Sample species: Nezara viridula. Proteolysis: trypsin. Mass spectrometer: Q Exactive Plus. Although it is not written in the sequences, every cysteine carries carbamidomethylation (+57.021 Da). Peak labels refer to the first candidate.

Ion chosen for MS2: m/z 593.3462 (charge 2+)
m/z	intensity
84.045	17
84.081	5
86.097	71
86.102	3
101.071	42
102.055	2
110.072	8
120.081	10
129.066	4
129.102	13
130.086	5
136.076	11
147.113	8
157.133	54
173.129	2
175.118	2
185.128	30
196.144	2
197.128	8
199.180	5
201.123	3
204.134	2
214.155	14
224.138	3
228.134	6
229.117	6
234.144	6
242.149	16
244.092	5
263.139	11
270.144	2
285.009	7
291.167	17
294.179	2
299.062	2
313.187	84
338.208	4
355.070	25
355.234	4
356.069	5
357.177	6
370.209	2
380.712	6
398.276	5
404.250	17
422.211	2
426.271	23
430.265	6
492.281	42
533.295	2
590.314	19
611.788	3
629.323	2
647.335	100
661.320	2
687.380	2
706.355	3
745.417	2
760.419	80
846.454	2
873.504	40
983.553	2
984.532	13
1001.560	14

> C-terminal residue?
Lysine, written K.

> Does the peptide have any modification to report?
No, nothing to report.

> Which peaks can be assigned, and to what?
y1+: 147.113
y2+: 234.144
y3+: 291.167
y4+: 404.250
y5+: 533.295
y6+: 590.314
y7+: 647.335
y8+: 760.419
y8++: 380.712
y9+: 873.504
y10+: 1001.560
b2+: 185.128
b3+: 313.187
b4+: 426.271
y1-H2O+: 129.102
y1-NH3+: 130.086
y7-H2O+: 629.323
y10-H2O+: 983.553
y10-NH3+: 984.532
y10-H2O++: 492.281
a2+: 157.133
a4+: 398.276
int(IQ-CO): 214.155
int(LGG): 228.134
int(IQ): 242.149
int(GGE): 244.092
int(IQI): 355.234
int(LGGE): 357.177
imm E-H2O: 84.045
imm K-NH3: 84.081
imm L/I: 86.097
imm Q: 101.071
imm E: 102.055

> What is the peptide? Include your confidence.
{"AIQILGGELGSK": "99%"}

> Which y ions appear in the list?
y1, y2, y3, y4, y5, y6, y7, y8, y9 and y10.

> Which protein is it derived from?
fumarate hydratase (NEZAVI_LOCUS10569, A0A9P0MR44), residues 157 to 168.

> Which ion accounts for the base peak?
The peak at m/z 647.335 is the ion y7+, which here means the last 7 residues (GGELGSK), charge 1+.

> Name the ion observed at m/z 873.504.
m/z 873.504 is identified as y9+, representing the last 9 residues (ILGGELGSK), charge 1+.